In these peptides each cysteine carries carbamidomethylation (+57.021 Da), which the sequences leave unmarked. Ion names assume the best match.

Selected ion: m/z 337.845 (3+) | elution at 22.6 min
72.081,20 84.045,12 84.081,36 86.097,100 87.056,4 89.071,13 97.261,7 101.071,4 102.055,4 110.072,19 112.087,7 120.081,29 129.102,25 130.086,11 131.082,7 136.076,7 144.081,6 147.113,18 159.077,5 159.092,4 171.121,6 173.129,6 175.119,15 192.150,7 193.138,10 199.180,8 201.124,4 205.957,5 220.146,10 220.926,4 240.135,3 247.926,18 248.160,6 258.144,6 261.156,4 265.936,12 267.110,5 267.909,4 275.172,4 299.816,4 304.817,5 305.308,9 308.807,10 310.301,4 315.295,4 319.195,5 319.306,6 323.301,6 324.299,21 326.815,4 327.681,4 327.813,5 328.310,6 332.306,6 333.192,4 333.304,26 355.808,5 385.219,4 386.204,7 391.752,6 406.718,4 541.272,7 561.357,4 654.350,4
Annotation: {"imm(E-18)": 84.045, "imm(K-17)": 84.081, "imm(L/I)": 86.097, "imm(Q)": 101.071, "imm(E)": 102.055, "imm(H)": 110.072, "y1-18": 129.102, "y1-17": 130.086, "y1": 147.113, "y2-17": 258.144, "y2": 275.172, "y5(2+)": 327.681, "y3-18": 386.204, "y7(2+)": 406.718, "y4": 541.272, "y5": 654.350}
First choice: AQSALHEQK (near certain)
Chemical formula: C42H70N14O15
Calculated mass: 1010.5145 Da
Cleavages seen: 5 of 8
Measured neutral mass: 1010.513 Da
Order not shown by the fragments: A1-Q2, S3-A4, H6-E7

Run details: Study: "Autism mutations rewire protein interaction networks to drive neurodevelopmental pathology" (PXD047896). Organism: Homo sapiens. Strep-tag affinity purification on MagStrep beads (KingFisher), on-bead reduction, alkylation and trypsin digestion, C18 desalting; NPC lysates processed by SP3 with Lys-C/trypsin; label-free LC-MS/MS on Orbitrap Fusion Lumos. Sample conditions: method: Orbitrap Fusion Lumos, label-free. The protease here was trypsin. Fragmented by HCD.